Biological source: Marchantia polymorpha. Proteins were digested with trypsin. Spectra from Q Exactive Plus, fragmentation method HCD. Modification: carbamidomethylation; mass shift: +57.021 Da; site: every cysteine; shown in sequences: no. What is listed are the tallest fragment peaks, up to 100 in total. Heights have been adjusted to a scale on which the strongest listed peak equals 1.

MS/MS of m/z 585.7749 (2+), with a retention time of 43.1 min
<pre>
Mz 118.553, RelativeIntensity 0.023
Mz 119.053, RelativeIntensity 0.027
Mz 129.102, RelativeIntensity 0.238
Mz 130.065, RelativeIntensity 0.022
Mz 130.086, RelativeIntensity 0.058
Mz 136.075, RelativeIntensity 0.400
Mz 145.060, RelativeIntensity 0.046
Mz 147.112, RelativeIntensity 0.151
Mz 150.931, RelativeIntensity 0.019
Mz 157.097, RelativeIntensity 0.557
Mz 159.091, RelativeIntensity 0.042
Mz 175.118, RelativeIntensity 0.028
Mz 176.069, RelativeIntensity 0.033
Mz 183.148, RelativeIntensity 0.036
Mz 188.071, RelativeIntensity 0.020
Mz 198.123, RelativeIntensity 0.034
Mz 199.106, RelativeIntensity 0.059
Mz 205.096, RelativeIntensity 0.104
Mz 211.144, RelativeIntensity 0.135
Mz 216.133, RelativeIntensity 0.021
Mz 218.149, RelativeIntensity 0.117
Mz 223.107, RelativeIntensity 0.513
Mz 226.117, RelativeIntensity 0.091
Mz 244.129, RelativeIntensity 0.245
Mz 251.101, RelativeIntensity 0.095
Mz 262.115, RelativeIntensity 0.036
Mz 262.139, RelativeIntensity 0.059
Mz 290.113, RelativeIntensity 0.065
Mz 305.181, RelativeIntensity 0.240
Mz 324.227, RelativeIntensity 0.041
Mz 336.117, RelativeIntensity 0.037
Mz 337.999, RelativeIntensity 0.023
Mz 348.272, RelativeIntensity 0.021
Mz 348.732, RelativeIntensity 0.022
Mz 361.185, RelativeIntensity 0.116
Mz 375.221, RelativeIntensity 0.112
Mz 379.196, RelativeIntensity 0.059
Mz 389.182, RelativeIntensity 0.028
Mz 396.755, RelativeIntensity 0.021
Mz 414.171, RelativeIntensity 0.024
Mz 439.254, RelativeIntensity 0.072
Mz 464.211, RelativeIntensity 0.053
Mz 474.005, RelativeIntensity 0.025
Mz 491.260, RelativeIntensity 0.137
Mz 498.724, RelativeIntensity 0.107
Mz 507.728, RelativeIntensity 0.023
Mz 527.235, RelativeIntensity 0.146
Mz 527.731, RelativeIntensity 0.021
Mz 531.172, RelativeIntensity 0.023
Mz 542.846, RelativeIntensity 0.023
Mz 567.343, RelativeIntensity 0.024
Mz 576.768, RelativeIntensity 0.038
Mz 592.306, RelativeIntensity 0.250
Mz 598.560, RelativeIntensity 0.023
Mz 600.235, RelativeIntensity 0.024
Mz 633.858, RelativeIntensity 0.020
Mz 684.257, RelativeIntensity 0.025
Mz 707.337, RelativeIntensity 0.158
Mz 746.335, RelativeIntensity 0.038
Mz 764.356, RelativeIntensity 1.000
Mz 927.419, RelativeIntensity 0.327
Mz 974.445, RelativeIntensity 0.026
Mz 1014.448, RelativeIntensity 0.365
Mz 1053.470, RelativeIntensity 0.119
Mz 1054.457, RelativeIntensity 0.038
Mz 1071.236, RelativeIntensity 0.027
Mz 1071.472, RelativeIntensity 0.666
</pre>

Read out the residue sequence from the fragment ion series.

Precursor m/z = 585.7749, charge = 2+, neutral mass = 1169.535 Da.

y ions read from the C-terminal end; the starting point is water plus a proton (19.018):
y1 147.112: +128.094 = K
y2 218.149: +71.037 = A
y3 305.181: +87.032 = S
y4 491.260: +186.079 = W
y5 592.306: +101.046 = T
y6 707.337: +115.031 = D
y7 764.356: +57.019 = G
y8 927.419: +163.063 = Y
y9 1014.448: +87.029 = S
y10 1071.472: +57.024 = G
Step from the final y ion to the whole peptide (MH+): 99.07 = V

b series, read from the N-terminus, beginning at a proton (1.007):
b? 157.097: +156.090 = a gap that fits R, or G + V (order open)
b? 244.129: +87.032 = S
b? 464.211: +220.082 = a gap that fits G + Y (order open)

The match is the peptide VGSYGDTWSAK. Its calculated mass is 1169.535 Da.

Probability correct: 99%
Peak annotations:
- 129.102: a2
- 130.086: y1-NH3
- 136.075: immonium Y
- 145.060: internal GS
- 147.112: y1
- 157.097: b2
- 159.091: immonium W
- 216.133: a3
- 218.149: y2
- 223.107: internal SY-CO
- 226.117: b3-H2O
- 244.129: b3
- 251.101: internal SY
- 305.181: y3
- 336.117: internal YGD
- 389.182: b4-H2O
- 464.211: b5
- 491.260: y4
- 498.724: y9-H2O++
- 507.728: y9++
- 527.235: y10-H2O++
- 527.731: y10-NH3++
- 576.768: precursor-H2O++
- 592.306: y5
- 707.337: y6
- 764.356: y7
- 927.419: y8
- 1014.448: y9
- 1053.470: y10-H2O
- 1071.472: y10